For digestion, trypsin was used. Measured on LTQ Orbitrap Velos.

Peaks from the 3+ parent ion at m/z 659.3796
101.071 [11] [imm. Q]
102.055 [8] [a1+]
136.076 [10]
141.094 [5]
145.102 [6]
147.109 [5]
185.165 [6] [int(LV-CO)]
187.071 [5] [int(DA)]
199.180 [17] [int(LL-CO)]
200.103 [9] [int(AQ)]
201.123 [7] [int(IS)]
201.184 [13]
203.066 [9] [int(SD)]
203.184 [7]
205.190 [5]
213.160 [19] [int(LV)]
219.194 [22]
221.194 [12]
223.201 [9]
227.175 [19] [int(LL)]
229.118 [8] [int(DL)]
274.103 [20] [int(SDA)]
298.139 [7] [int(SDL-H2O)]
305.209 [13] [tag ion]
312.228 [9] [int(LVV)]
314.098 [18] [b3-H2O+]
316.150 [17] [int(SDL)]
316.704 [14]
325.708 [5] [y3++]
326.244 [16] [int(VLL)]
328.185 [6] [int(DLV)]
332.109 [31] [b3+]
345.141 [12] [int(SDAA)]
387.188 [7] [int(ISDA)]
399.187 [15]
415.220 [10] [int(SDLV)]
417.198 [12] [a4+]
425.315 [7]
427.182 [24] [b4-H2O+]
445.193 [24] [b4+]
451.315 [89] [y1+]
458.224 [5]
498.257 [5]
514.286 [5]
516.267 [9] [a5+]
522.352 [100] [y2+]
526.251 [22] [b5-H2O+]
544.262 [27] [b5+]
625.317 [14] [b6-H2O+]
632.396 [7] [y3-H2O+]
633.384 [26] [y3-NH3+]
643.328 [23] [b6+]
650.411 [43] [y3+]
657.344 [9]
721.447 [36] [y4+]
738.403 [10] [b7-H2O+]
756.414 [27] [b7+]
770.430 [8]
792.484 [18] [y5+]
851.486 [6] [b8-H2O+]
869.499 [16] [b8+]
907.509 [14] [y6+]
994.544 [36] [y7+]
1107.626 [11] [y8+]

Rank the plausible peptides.
ESDLVVLLISDAAQAK(itraq8) 99%

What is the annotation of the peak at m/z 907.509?
The m/z 907.509 peak is y6+, meaning the last 6 residues (DAAQAK), charge 1+.

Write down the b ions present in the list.
b3, b4, b5, b6, b7 and b8.

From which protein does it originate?
Ketol-acid reductoisomerase, chloroplastic (PHATRDRAFT_30967, B7GDA6), residues 145 to 160 (shared; other genes: 1).

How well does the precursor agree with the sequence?
The calculated m/z equals 659.3788; accordingly, the error equals +1.3 ppm.